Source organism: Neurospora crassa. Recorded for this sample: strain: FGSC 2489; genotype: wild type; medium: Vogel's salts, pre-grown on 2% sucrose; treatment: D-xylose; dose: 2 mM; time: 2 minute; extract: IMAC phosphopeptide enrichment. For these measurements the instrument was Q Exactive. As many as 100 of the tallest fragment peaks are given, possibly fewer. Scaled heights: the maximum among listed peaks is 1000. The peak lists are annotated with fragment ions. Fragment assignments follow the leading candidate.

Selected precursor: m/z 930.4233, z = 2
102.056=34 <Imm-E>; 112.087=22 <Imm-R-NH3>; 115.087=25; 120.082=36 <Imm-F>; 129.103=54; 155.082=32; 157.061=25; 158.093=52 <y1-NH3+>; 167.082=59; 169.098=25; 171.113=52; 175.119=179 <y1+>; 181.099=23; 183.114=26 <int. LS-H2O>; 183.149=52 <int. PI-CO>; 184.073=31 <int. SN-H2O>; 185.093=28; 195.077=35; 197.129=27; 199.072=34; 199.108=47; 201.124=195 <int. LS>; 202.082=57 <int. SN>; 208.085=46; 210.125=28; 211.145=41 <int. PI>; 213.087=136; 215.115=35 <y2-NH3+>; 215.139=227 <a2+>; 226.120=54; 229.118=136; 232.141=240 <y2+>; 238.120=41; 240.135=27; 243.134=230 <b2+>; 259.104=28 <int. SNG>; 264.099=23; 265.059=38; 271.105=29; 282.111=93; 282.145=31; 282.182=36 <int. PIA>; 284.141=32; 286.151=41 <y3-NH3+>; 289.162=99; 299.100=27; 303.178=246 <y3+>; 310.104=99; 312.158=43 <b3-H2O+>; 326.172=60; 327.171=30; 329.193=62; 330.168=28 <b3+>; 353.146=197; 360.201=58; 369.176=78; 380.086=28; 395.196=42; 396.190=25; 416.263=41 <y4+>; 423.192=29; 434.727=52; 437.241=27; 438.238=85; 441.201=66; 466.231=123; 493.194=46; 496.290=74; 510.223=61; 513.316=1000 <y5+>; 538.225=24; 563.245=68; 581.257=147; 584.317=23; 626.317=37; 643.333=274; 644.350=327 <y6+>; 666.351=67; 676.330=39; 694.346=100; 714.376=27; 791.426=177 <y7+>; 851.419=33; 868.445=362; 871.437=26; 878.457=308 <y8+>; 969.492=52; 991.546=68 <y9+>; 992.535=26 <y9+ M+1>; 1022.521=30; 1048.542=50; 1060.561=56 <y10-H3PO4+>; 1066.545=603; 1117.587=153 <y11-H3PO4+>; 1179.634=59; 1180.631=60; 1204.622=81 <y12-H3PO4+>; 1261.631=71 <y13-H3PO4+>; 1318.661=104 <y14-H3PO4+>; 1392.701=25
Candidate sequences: {"LESNGGSGS[+79.9663]LSFMPIAGR": "98%"}
Mods: phosphorylation on S9; Intensity explained: 48%; Bond coverage: 11 of 17; Observed mass: 1858.832 Da